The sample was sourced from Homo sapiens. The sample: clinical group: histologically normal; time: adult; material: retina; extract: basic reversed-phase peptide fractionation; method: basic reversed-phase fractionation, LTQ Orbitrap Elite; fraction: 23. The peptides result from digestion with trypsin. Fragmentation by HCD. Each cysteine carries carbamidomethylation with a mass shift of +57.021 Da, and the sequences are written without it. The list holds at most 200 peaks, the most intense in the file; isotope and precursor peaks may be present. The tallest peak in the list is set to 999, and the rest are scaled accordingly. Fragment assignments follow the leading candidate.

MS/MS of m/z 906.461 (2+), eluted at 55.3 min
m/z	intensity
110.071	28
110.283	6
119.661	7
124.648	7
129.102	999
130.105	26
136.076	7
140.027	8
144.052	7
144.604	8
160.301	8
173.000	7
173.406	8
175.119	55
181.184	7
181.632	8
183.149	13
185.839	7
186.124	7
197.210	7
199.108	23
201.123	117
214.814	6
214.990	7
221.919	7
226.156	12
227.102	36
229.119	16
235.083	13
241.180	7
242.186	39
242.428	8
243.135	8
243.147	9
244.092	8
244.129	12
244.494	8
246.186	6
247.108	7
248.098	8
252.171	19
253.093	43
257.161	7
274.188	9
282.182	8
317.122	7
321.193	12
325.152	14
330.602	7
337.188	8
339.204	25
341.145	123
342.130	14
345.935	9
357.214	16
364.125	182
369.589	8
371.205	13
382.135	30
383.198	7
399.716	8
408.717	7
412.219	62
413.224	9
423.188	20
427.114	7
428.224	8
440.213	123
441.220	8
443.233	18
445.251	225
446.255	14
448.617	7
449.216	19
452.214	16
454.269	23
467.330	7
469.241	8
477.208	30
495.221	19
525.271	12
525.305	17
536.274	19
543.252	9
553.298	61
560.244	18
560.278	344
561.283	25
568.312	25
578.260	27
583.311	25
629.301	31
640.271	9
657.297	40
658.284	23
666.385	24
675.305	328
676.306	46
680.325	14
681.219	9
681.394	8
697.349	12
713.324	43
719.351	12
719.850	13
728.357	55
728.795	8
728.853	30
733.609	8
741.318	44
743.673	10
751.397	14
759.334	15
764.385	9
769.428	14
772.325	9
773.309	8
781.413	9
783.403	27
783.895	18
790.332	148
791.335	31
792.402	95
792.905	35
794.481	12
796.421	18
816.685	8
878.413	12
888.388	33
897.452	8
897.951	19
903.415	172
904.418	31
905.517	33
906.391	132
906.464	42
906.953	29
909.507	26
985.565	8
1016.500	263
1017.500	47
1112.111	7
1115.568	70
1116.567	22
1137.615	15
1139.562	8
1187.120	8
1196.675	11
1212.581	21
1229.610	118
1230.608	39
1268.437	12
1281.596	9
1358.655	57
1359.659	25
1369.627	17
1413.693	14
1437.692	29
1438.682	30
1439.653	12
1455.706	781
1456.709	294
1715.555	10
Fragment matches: 175.12: y1, 274.19: y2, 445.25: y4, 560.28: y5, 675.31: y6, 790.33: y7, 903.42: y8, 452.21: y8++, 1016.50: y9, 1115.57: y10, 1229.61: y11, 1358.66: y12, 1455.71: y13, 728.36: y13++, 792.40: y14++, 229.12: b2, 357.21: b3, 454.27: b4, 583.31: b5, 697.35: b6, 796.42: b7, 909.51: b8, 1137.62: b10, 257.16: y2-NH3, 371.21: y3-NH3, 428.22: y4-NH3, 543.25: y5-NH3, 657.30: y6-H2O, 658.28: y6-NH3, 772.33: y7-H2O, 773.31: y7-NH3, 1212.58: y11-NH3, 1437.69: y13-H2O, 1438.68: y13-NH3, 719.35: y13-H2O++, 719.85: y13-NH3++, 783.40: y14-H2O++, 783.90: y14-NH3++, 339.20: b3-H2O, 680.33: b6-NH3, 201.12: a2, 897.45: prec-H2O++, 897.95: prec-NH3++, 906.46: prec++, 199.11: internal-PE-CO, 226.16: internal-KP, 227.10: internal-PE, 242.19: internal-LK, 244.09: internal-EN, 341.15: internal-PEN, 440.21: internal-PENV, 469.24: internal-KPEN, 553.30: internal-PENVL, 666.39: internal-PENVLL, 441.22: internal-PENV M+1, 446.26: y4 M+1, 561.28: y5 M+1, 676.31: y6 M+1, 728.85: y13++ M+1, 791.34: y7 M+1, 792.91: y14++ M+1, 904.42: y8 M+1, 1017.50: y9 M+1, 1116.57: y10 M+1, 1230.61: y11 M+1, 1359.66: y12 M+1, 1456.71: y13 M+1
Proposed sequence: DLKPENVLLDN[Deamidated]DGNVR
Assignment confidence: very strong
Mods: deamidation on N11
Molecular formula: C76H126N22O29
Intensity explained: 63%
Bonds covered: 13 of 15
Order taken from the database: D1-L2, G13-N14